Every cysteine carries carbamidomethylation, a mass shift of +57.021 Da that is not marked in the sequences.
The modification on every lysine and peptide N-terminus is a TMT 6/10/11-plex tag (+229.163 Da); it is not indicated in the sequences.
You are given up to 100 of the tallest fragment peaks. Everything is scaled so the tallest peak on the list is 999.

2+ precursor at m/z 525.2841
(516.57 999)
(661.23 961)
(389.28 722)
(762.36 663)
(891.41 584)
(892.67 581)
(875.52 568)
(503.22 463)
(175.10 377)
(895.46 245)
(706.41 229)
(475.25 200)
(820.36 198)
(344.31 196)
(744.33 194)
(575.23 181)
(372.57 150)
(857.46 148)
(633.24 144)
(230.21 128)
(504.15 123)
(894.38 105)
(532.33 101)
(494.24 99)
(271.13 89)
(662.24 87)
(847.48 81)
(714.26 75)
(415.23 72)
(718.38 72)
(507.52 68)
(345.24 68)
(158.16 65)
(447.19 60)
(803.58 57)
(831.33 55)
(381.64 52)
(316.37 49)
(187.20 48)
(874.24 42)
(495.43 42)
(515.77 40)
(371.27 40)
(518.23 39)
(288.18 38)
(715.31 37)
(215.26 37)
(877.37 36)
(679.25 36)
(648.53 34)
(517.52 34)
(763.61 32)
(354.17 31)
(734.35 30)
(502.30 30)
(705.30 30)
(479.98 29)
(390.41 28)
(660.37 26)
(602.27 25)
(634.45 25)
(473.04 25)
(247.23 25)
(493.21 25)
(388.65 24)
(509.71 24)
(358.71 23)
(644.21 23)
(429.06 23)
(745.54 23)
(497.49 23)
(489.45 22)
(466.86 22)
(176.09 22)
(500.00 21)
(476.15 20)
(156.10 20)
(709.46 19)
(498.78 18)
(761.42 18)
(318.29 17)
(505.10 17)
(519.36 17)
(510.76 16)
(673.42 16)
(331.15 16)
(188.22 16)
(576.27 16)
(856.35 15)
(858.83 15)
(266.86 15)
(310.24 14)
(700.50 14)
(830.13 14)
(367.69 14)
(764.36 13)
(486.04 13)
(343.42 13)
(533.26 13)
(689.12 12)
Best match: NMGETLR (confidence 0.99)
Modifications: only the fixed ones
Chemical formula: C40[13C]4H77N12[15N]O14S
Precursor error: -0.2 ppm
Intensity explained: 57%
Bond coverage: 6 of 6
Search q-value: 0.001
Source protein: BOS complex subunit NCLN (PAPYR_1996, A0ABQ8UQJ0)
Observed mass: 1048.554 Da
Residues whose order the peaks leave open: none
Assigned peaks: y1 = 175.10, y2 = 288.18, y3 = 389.28, y4 = 518.23, y5 = 575.23, y6 = 706.41, b1 = 344.31, b2 = 475.25, b3 = 532.33, b4 = 661.23, b5 = 762.36, b6 = 875.52, y1-NH3 = 158.16, y2-NH3 = 271.13, y3-H2O = 371.27, b4-NH3 = 644.21, b5-H2O = 744.33, b6-H2O = 857.46, a2 = 447.19, a5 = 734.35, a6 = 847.48, p-H2O++ = 516.57, y3 isotope = 390.41, b2 isotope = 476.15, y4 isotope = 519.36, b3 isotope = 533.26, y5 isotope = 576.27, b4 isotope = 662.24

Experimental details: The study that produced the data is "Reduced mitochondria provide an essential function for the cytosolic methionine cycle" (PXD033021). Organism of origin: Paratrimastix pyriformis. Conditions of this sample: material: cells; tmt channels: differential centrifugation subcellular fractions (LOPIT). The enzyme used for digestion was trypsin. Setup: Orbitrap Fusion, CID. Fragments were measured at unit resolution, so match them within 0.5 m/z.